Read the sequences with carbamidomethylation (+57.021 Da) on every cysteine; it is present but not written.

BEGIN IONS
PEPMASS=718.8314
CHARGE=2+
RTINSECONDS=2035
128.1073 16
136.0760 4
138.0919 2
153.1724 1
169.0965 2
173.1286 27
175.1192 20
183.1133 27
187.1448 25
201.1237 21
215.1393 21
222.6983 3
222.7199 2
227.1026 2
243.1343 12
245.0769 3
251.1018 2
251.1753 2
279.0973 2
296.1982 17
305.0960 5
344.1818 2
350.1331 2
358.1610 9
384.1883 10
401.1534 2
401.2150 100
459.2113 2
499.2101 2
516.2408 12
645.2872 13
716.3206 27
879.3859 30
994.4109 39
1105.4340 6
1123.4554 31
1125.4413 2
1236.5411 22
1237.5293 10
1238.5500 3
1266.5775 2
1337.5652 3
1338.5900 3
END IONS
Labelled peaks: y1 +R = 175.1192, y3 +PE = 401.2150, y4 +D = 516.2408, y5 +E = 645.2872, y6 +A = 716.3206, y7 +Y = 879.3859, y8 +D = 994.4109, y9 +E = 1123.4554, y10 +L = 1236.5411, b2 +VT = 201.1237, y3-NH3 = 384.1883, y4-NH3 = 499.2101, b2-H2O = 183.1133, b3-H2O = 296.1982, a2 = 173.1286, int. TL-CO = 187.1448, int. TL = 215.1393, int. PE = 227.1026, int. LE = 243.1343, int. ED = 245.0769, int. DY-CO = 251.1018, int. DY = 279.0973, int. TLE = 344.1818, int. DYA = 350.1331, int. LED = 358.1610, int. TLED = 459.2113, Y immonium = 136.0760
Top hit: VTLEDYAEDPER
Match confidence: very strong, 99%
Theoretical neutral mass: 1435.6467 Da
Precursor error: +1.1 ppm
Backbone bonds with an ion: 9 of 11
Neutral mass: 1435.648 Da
Order not fixed by the main ion series: V1-T2, P10-E11

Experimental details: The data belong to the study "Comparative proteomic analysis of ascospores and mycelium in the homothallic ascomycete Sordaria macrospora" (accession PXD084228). Sampled organism(s): Sordaria macrospora. Sample details: genotype: wild type; medium: SWG medium. Digestion was done with trypsin. The fragmentation method was HCD, and the measurements were made on Q Exactive HF.